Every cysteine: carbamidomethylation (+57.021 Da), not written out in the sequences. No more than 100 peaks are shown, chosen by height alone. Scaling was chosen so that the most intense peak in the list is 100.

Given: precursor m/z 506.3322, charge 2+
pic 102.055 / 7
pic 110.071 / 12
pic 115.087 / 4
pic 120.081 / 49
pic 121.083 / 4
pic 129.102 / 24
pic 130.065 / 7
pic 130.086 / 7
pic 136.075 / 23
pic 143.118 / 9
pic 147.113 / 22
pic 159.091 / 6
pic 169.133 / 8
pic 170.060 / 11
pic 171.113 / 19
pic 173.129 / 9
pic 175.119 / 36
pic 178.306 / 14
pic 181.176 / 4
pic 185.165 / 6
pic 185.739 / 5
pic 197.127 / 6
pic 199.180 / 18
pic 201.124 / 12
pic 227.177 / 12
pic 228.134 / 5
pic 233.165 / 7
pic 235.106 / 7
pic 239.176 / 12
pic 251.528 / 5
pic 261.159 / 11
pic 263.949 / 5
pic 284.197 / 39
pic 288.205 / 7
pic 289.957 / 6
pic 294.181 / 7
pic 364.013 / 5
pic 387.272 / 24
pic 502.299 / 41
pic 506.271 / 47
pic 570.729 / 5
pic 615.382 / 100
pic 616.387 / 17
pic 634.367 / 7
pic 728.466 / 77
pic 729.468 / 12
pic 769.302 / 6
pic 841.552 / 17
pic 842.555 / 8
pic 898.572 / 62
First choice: LGLLLDVLR (near certain)
PTMs: none; Formula: C47H86N12O12; Monoisotopic mass: 1010.6488 Da; Share of listed intensity explained: 57%; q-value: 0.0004; Measured neutral mass: 1010.650 Da; Residues the ladder does not order: none
Annotation: 143.118: a2; 171.113: b2; 175.119: y1; 199.180: internal LL-CO; 227.177: internal LL; 284.197: b3; 288.205: y2; 387.272: y3; 502.299: y4; 615.382: y5; 616.387: y5 13C; 728.466: y6; 729.468: y6 13C; 841.552: y7; 842.555: y7 13C; 898.572: y8

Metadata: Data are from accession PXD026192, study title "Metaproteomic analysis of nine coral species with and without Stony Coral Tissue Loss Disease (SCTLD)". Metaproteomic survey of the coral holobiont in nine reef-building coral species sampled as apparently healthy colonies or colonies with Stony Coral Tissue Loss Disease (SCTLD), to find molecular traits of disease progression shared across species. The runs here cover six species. Recorded for this sample: organism: Meandrina meandrites; material: coral nubbin (tissue with skeleton). Peptides were produced with trypsin as the protease. MS used: Orbitrap Fusion Lumos.